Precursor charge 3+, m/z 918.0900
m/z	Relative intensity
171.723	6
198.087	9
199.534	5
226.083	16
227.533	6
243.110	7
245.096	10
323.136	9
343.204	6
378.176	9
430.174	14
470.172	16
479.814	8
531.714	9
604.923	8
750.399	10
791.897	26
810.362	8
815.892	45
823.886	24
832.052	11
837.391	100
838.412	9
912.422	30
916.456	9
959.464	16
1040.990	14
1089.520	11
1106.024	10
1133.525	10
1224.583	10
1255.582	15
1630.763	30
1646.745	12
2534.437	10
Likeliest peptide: QNPM[Oxidation]ANYSSIPAEIMDHSISPFMR - highly likely
Mods: oxidation on M4
Molecular formula: C118H182N32O38S3
Theoretical neutral mass: 2751.2455 Da
Mass error: +1.0 ppm
Cleavages seen: 7 of 23
Protein match: Sulfotransferase 1C4 (SULT1C4, O75897)
Residues: 241-264
Protein's organism: Homo sapiens
Residues the ladder does not order: Q1-N2, P3-M4, A5-N6, S8-I10, P11-M15, D16-S18, I19-R24
Ions assigned: y22³⁺ 837.391; y14²⁺ 815.892; precursor-NH3³⁺ 912.422; y14 1630.763; b4-NH3 470.172; b2-NH3 226.083; y17²⁺ 959.464; y22²⁺ 1255.582; y18²⁺ 1040.990; int NPM[Oxidation]A 430.174; y9 1089.520; int PM[Oxidation] 245.096; y6 750.399; y20²⁺ 1133.525; b3-NH3 323.136; b2 243.110

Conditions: The sample under study is from Homo sapiens. The protein sample was treated with trypsin for digestion. Fragmentation technique: HCD.